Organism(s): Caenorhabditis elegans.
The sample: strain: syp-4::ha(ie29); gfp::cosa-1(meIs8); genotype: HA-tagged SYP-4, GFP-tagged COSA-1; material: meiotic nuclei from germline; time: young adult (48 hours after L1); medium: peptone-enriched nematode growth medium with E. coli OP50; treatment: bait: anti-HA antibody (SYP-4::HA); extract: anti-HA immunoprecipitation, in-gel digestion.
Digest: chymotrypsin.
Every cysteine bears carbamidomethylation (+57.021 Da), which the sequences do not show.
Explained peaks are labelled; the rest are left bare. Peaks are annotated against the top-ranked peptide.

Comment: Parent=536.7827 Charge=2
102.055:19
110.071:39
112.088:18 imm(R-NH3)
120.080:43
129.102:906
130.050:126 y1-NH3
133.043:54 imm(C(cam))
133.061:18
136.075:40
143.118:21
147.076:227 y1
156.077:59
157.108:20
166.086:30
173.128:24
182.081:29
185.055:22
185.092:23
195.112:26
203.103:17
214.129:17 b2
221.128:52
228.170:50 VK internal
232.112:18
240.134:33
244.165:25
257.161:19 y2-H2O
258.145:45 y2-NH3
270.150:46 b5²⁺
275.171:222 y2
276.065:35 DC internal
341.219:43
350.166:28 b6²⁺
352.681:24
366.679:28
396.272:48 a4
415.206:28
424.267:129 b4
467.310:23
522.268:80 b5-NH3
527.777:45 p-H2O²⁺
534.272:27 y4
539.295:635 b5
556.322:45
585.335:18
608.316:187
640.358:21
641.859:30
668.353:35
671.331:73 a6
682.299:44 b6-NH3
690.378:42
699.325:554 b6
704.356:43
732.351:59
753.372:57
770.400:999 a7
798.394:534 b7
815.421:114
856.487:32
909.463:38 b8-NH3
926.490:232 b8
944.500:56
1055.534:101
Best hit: RGPIDCVKQ [confident]
Mods: only the fixed ones
Matched intensity: 64%
Bond coverage: 6 of 8
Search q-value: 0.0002
Neutral mass: 1071.551 Da